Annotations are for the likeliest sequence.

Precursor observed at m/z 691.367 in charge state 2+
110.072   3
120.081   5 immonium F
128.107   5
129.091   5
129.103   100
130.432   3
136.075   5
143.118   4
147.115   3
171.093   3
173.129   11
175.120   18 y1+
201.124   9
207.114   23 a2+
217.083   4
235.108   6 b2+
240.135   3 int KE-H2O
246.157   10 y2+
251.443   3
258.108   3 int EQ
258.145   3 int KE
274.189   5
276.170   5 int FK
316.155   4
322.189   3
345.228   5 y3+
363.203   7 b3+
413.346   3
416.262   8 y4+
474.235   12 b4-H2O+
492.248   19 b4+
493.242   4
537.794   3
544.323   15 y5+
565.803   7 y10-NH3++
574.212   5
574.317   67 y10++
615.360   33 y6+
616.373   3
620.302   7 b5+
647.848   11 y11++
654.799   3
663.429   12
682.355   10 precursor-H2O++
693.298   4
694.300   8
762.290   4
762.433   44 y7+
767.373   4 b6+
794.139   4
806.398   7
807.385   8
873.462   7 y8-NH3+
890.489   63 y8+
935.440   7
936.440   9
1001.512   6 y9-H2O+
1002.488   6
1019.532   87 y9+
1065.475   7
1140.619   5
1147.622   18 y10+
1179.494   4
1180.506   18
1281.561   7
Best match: SFKEQFAQAVAR (confidence 0.99)
Theoretical neutral mass: 1380.7150 Da; Intensity explained: 63%; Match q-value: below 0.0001; Source protein: Small integral membrane protein (DUF2273) (DEACI_2504, A0A8S0W3Z9); Protein's organism: Acididesulfobacillus acetoxydans; Precursor neutral mass: 1380.719 Da; Order not shown by the fragments: none

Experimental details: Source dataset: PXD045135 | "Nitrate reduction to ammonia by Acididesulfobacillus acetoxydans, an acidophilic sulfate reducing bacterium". The sample was sourced from Acididesulfobacillus acetoxydans. Protease: trypsin. Instrument used: Orbitrap Exploris 480. Fragmentation used: HCD.